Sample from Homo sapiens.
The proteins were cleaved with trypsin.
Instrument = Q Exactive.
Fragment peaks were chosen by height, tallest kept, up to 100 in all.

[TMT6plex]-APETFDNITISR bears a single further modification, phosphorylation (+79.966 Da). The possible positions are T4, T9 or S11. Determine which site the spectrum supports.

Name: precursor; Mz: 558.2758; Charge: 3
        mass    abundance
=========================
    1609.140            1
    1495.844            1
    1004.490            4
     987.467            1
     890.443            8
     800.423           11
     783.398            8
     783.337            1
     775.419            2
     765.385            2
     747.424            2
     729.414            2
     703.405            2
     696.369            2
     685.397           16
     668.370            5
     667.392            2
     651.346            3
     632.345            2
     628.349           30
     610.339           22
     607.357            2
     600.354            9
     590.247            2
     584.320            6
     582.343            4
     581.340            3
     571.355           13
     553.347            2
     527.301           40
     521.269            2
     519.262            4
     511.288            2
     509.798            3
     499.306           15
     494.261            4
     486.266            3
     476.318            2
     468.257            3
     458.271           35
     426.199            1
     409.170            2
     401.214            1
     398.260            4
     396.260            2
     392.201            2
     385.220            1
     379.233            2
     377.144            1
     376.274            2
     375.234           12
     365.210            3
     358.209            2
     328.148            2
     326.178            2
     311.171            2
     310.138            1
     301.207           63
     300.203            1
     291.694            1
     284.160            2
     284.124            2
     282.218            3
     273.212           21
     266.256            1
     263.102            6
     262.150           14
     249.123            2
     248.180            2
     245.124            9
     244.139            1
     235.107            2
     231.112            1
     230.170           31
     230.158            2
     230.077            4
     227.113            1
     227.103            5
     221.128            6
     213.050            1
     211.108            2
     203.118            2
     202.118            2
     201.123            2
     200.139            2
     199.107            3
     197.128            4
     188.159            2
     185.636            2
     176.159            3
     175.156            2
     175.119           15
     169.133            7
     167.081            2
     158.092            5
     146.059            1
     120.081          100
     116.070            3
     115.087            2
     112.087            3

The location is T9: [TMT6plex]-APETFDNIT[Phospho]ISR. For y2 at 262.150 and y3 at 375.234, T9 gives a match and placement on S11 gives none. Take b4 at 628.349, b6 at 890.443 and b7 at 1004.490: this evidence fits T9 and not T4.

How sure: 99%
Fragment annotation: 175.119 y1 +R; 262.150 y2 +S; 375.234 y3 +I; 301.207 b1 +[TMT6plex]-A; 398.260 b2 +P; 527.301 b3 +E; 628.349 b4 +T; 775.419 b5 +F; 890.443 b6 +D; 1004.490 b7 +N; 158.092 y1-17; 244.139 y2-18; 245.124 y2-17; 358.209 y3-17; 458.271 y4-98; 571.355 y5-98; 685.397 y6-98; 800.423 y7-98; 610.339 b4-18; 987.467 b7-17; 273.212 a1; 499.306 a3; 600.354 a4; 747.424 a5; 199.107 internal-PE-28; 201.123 internal-IS; 221.128 internal-TF-28; 227.103 internal-PE; 230.077 internal-DN; 231.112 internal-TF-18; 235.107 internal-FD-28; 249.123 internal-TF; 263.102 internal-FD; 310.138 internal-PET-18; 328.148 internal-PET; 377.144 internal-FDN; 590.247 internal-PETFD; 112.087 immonium R-17; 120.081 immonium F; 230.170 cleaved tag